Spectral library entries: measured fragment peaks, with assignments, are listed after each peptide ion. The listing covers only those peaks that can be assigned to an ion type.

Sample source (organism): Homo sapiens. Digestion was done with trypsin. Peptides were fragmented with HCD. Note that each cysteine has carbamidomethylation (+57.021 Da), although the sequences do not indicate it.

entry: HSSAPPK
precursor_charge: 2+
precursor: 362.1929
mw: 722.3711
peaks:
- [60.045, 57, "Imm-S"]
- [70.066, 1000, "Imm-P"]
- [84.082, 818, "Imm-K-NH3"]
- [101.108, 35, "Imm-K"]
- [110.072, 721, "Imm-H"]
- [129.103, 425, "y1-H2O"]
- [130.087, 268, "y1-NH3"]
- [147.113, 855, "y1"]
- [225.099, 73, "b2"]
- [226.156, 66, "y2-H2O"]
- [240.615, 45, "b5++"]
- [244.166, 131, "y2"]
- [284.136, 38, "a3"]
- [341.220, 168, "y3"]
- [353.188, 45, "parent-H2O++"]
- [365.159, 69, "b4-H2O"]
- [383.169, 324, "b4"]
- [480.222, 33, "b5"]
- [586.317, 39, "y6"]
Est. probability: 90%

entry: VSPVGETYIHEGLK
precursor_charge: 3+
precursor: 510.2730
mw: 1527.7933
peaks:
- [110.072, 788, "Imm-H"]
- [129.103, 1000, "y1-H2O"]
- [130.087, 461, "y1-NH3"]
- [136.076, 811, "Imm-Y"]
- [147.113, 805, "y1"]
- [159.113, 749, "y3++"]
- [187.108, 512, "b2"]
- [254.151, 153, "internal PVG"]
- [270.109, 90, "internal GET-H2O"]
- [288.121, 141, "internal GET"]
- [292.166, 88, "y5++"]
- [317.220, 228, "y3"]
- [383.193, 175, "internal PVGE"]
- [437.216, 143, "internal IHEG"]
- [446.264, 241, "y4"]
- [448.239, 494, "y12+++"]
- [480.765, 198, "y8++"]
- [484.243, 115, "internal PVGET"]
- [573.795, 494, "y10++"]
- [583.322, 690, "y5"]
- [623.331, 200, "y11++"]
- [647.310, 92, "internal PVGETY"]
- [671.852, 116, "y12++"]
- [672.357, 142, "y12++ isotope"]
- [696.405, 383, "y6"]
- [859.466, 317, "y7"]
- [960.519, 280, "y8"]
- [1146.582, 520, "y10"]
- [1245.639, 139, "y11"]
Est. probability: 99%